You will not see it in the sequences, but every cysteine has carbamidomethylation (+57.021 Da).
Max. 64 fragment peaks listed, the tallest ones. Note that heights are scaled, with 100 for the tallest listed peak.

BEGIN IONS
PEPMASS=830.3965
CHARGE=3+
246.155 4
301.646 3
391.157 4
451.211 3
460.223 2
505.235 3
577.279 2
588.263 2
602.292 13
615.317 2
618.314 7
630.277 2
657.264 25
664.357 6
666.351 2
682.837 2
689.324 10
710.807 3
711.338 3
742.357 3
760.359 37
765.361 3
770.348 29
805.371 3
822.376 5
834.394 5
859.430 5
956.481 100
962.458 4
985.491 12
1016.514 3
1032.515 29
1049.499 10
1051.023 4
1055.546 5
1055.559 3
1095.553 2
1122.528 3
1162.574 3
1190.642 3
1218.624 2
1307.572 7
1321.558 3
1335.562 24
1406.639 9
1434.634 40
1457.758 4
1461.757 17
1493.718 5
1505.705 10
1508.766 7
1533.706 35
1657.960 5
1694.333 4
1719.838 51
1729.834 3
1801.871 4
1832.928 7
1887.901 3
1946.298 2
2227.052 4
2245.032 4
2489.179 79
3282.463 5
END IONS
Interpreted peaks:
y2 +AR: 246.155
y5 +SGD: 505.235
y6 +P: 602.292
y6++: 301.646
y7 +S: 689.324
y8 +A: 760.359
y9 +V: 859.430
y10 +P: 956.481
y11 +V: 1055.546
y17: 1719.838
y18 +I: 1832.928
y19++ +H: 985.491
b3 +FNE: 391.157
b5 +EH: 657.264
b6 +I: 770.348
b11: 1335.562
b12 +V: 1434.634
b13 +V: 1533.706
b15 +PV: 1729.834
b17 +AS: 1887.901
b21++: 1122.528
y8-H2O: 742.357
a11: 1307.572
a12: 1406.639
a13: 1505.705
parent: 2489.179
First choice: FNEEHIPDSPFVVPVASPSGDAR + a sodium ion in place of a proton (+21.982 Da) (site open) [probable, 90%]
Protein match: Filamin-A (FLNA, P21333)
Protein positions: 2311-2333
Taxon: Homo sapiens
Observed mass: 2488.168 Da

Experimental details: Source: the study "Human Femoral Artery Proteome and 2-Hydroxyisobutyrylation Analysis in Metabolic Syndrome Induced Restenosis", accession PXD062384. The sample under study is from Homo sapiens. The sample was digested using trypsin. Analysis was carried out on timsTOF Pro. Where isotope peaks gave a fragment's charge, it was converted to its singly charged m/z.